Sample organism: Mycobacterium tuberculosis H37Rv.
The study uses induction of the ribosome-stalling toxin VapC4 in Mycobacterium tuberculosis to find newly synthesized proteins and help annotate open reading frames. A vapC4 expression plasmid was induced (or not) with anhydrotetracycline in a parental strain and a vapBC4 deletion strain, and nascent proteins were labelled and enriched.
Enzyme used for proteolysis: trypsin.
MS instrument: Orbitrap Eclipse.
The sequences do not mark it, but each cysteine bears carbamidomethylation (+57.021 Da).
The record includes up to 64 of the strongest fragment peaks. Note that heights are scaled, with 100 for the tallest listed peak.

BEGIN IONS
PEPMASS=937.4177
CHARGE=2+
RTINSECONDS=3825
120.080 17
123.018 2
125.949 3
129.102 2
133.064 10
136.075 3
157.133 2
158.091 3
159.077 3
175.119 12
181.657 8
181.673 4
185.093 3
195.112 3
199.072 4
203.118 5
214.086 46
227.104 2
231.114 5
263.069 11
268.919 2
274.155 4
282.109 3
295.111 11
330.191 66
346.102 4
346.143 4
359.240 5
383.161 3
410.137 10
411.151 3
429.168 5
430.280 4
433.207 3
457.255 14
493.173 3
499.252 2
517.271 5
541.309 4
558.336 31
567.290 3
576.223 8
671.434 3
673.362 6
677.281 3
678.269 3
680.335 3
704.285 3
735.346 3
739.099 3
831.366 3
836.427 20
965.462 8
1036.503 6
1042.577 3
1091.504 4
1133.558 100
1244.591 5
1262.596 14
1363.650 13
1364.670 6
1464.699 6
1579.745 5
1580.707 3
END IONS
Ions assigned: 120.080: immonium F, 136.075: immonium Y, 158.091: y(1)-NH3, 175.119: y(1), 227.104: int(EP), 231.114: b(2)-CH4SO, 263.069: int(M(ox)D), 295.111: b(2), 359.240: y(3), 410.137: b(3), 430.280: y(4), 493.173: b(4)-H2O, 541.309: y(5)-NH3, 558.336: y(5), 567.290: y(10)++, 673.362: y(6), 677.281: b(6)-CH4SO, 704.285: int(PAEYDQ), 836.427: y(7), 965.462: y(8), 1036.503: y(9), 1133.558: y(10), 1244.591: y(11)-H2O, 1262.596: y(11), 1363.650: y(12), 1464.699: y(13)
Likeliest peptide: FM(ox)DTTEPAEYDQAALR, 0.99
Modified residues: oxidation on M2
Calculated mass: 1872.8200 Da
Precursor error: +0.5 ppm
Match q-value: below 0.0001
Taxon: Mycobacterium tuberculosis
Measured neutral mass: 1872.821 Da
Order not shown by the fragments: F1-M2, A14-L15